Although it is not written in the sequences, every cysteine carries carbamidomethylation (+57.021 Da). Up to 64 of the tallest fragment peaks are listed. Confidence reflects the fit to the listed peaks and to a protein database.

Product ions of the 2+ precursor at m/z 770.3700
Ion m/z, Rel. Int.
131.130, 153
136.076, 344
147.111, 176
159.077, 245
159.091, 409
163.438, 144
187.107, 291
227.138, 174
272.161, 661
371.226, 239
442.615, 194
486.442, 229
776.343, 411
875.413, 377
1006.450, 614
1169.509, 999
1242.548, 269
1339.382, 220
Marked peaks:
y1 +K	147.111
y7	776.343
y8 +V	875.413
y9 +M	1006.450
y10 +Y	1169.509
b2 +SA	159.077
b3 +I	272.161
b4 +V	371.226
imm Y	136.076
Leading candidate: SAIVYMVDAADQEK, firm, 99%
Mods: none
Chemical formula: C66H106N16O24S
Precursor mass error: -2.1 ppm
Matched intensity: 66%
Bonds covered: 7 of 13
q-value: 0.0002
Observed mass: 1538.725 Da
Order not shown by the fragments: S1-A2, D8-E13

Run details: Source organism: Homo sapiens. Conditions of this sample: material: retinal pigment epithelium, organelle-enriched fraction; clinical group: early AMD (Minnesota Grading System stage 2). Enzyme used for proteolysis: trypsin. For these measurements the instrument was Orbitrap Fusion Lumos.